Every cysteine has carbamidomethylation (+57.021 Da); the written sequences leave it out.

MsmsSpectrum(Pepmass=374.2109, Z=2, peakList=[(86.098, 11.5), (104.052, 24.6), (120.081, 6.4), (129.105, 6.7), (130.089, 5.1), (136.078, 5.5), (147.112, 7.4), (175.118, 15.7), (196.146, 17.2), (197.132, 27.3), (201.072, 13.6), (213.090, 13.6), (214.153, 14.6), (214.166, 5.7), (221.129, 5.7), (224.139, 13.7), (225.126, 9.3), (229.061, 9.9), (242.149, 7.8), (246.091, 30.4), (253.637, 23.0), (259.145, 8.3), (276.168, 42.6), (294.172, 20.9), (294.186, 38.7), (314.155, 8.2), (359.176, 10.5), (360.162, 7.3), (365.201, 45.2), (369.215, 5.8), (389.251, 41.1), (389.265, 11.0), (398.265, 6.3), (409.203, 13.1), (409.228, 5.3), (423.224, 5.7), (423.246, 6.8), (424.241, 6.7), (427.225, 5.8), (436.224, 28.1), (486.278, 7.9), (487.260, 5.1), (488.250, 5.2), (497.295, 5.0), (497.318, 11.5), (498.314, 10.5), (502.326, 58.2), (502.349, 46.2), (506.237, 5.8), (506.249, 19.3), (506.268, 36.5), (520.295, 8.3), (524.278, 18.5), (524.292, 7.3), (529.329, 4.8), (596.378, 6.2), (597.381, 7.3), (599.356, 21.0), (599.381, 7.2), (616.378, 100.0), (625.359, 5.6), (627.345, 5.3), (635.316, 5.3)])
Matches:
  MAVGKNK, probability 75%
Measured neutral mass: 746.407 Da
Matched peaks: Imm-M (104.052) | y_1 (147.112) | b_4 (359.176) | y_3 (389.251) | y_6-NH3 (599.356) | y_6 (616.378)

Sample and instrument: Organism(s): Homo sapiens. Experimental condition: material: induced pluripotent stem cells; strain: 32R1-P32. The protease used was trypsin. Acquired on TripleTOF 5600.